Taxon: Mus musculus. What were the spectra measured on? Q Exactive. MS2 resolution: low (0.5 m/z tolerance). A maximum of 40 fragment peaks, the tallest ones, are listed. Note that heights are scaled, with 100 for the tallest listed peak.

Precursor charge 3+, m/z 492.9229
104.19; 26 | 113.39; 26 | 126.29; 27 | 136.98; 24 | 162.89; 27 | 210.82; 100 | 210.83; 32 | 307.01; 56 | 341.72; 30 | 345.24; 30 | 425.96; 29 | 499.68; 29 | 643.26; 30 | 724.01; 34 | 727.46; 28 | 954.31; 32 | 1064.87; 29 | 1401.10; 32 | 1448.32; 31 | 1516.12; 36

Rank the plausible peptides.
  LPAK(+15.99)PQVS(+79.97)FLHK(+15.99), 98%

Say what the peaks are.
162.89 -> y1; 210.82 -> b2; 345.24 -> y8-H2O+++; 425.96 -> b4; 727.46 -> y5; 954.31 -> y7

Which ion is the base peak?
The peak at m/z 210.82 is the ion b2, which here means the first 2 residues (LP), charge 1+.

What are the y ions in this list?
y1, y5 and y7.

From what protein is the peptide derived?
SH2 domain-containing protein 7 (Sh2d7, Q8BI17), residues 185 to 196.

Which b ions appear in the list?
b2 and b4.